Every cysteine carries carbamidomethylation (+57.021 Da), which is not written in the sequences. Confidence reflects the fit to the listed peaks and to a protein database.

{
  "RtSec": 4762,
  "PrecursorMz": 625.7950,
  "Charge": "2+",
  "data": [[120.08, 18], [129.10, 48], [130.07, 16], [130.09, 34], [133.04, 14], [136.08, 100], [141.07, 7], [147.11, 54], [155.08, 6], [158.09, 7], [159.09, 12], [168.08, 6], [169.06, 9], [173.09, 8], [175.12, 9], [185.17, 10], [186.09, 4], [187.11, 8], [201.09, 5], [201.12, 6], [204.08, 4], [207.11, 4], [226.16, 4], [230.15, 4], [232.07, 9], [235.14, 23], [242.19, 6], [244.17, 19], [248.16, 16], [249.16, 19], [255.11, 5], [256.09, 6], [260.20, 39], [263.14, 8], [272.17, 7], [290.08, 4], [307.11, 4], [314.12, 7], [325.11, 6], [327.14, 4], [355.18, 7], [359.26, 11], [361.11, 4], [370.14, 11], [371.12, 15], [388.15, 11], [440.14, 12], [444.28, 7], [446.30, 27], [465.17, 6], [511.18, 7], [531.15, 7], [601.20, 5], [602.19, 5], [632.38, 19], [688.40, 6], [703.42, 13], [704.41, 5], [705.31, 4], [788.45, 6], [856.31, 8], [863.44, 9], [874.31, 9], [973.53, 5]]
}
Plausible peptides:
1. QGSDCAWSVLK	99%
Modifications: only the fixed ones
Calculated mass: 1249.5761 Da
Error: -0.5 ppm
Bond coverage: 8 of 10
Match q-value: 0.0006
Protein: Nephrocystin 3-like N-terminal domain-containing protein (KXV57_000471, A0A9P8N8D5)
Neutral mass: 1249.575 Da
Ions assigned:
mz,ion
147.11,y(1)+
129.10,y(1)-H2O+
260.20,y(2)+
130.09,y(1)-NH3+
446.30,y(4)+
632.38,y(5)+
371.12,b(4)-NH3+
133.04,C(cam) immonium
703.42,y(6)+
159.09,W immonium
370.14,b(4)-H2O+
388.15,b(4)+
359.26,y(3)+
169.06,b(2)-NH3+
874.31,b(8)-H2O+
863.44,y(7)+
158.09,a(2)+
531.15,b(5)-NH3+
242.19,y(2)-H2O+
168.08,b(2)-H2O+
256.09,b(3)-NH3+
602.19,b(6)-NH3+
601.20,b(6)-H2O+
255.11,b(3)-H2O+
186.09,b(2)+

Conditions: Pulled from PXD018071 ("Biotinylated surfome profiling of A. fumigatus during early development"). Sample origin: Aspergillus fumigatus CEA10. Sample details: strain: CEA10; extract: SDS buffer extract. Proteins were proteolysed with trypsin. Spectra were acquired on Q Exactive HF.